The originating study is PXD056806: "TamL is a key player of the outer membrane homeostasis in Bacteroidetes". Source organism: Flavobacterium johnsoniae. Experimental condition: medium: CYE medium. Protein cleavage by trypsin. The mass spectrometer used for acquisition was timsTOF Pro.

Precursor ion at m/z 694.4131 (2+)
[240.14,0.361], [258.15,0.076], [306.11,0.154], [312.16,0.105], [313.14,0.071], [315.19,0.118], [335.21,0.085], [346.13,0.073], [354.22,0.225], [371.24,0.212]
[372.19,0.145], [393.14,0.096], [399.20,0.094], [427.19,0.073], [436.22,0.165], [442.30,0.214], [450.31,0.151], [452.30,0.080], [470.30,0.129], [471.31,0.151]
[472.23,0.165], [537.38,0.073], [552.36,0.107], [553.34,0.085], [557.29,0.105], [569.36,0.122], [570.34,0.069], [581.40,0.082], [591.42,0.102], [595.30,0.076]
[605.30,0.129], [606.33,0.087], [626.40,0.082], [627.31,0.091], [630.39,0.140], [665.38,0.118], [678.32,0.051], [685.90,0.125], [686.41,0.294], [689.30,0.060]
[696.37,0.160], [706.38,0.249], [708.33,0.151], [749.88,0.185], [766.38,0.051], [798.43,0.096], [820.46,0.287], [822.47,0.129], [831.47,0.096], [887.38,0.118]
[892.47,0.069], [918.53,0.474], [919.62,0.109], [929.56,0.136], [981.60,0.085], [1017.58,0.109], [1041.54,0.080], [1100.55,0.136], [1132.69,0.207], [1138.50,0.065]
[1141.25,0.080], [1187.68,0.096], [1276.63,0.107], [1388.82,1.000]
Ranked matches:
#1 EKLVVITGLSGSGK, probability 90%
Precursor error: +2.5 ppm | Share of listed intensity explained: 20% | Bonds covered: 5 of 13 | Observed mass: 1386.812 Da | Order taken from the database: E1-K2, T7-K14
Fragment assignments: b(2)-H2O 240.14 | b(2) 258.15 | b(3) 371.24 | b(4) 470.30 | b(5) 569.36 | precursor-NH3++ 685.90 | y(8) 706.38 | y(10) 918.53 | y(11) 1017.58